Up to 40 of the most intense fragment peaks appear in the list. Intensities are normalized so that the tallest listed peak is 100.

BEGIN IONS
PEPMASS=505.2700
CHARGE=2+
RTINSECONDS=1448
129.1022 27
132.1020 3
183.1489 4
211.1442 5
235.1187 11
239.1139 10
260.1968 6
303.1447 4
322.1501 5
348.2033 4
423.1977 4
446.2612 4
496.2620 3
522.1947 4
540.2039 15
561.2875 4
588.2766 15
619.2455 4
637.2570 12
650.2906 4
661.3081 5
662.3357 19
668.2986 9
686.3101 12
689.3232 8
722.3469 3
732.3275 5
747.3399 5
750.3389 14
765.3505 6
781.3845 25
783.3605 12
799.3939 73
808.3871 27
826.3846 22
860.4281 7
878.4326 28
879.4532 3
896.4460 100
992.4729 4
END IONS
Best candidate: IPHTDGEKL
Reliability: confident, 99%
Also possible: none close
Modified residues: none | Chemical formula: C44H72N12O15 | Error: +1.4 ppm | Intensity explained: 64% | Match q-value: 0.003 | Protein: Transcription factor AP-4 (TFAP4, Q01664) | Position in protein: 75-83 | Protein's organism: Homo sapiens | Observed mass: 1008.525 Da
What each peak is: 132.1020 = y1, 260.1968 = y2, 446.2612 = y4, 561.2875 = y5, 662.3357 = y6, 799.3939 = y7, 896.4460 = y8, 211.1442 = b2, 348.2033 = b3, 750.3389 = b7, 878.4326 = b8, 781.3845 = y7-H2O, 732.3275 = b7-H2O, 860.4281 = b8-H2O, 183.1489 = a2, 722.3469 = a7, 496.2620 = parent-H2O(2+), 235.1187 = int PH, 239.1139 = int HT, 637.2570 = int PHTDGE

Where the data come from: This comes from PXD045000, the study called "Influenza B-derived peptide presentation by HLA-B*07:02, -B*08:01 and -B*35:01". The sample comes from Homo sapiens. There was no protease digestion in this experiment. Tandem mass spectra were obtained on Q Exactive.